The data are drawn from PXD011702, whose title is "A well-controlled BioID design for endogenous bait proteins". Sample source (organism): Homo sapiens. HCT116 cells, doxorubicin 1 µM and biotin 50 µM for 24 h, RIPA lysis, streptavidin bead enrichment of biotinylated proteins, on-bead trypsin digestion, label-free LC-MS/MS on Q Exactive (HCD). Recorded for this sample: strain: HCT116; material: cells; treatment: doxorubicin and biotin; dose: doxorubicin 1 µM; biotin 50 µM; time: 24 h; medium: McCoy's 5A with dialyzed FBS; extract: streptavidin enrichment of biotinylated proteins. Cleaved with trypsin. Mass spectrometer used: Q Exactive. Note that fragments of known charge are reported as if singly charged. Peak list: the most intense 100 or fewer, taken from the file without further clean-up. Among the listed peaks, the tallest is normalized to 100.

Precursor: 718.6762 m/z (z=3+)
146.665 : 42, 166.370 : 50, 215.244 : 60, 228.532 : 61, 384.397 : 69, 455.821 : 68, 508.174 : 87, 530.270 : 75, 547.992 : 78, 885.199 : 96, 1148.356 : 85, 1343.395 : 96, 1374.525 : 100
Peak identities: y8^2 at 530.27
Plausible peptides:
1. YVDICFPEQMAYSRYIR: 60%
Measured neutral mass: 2153.007 Da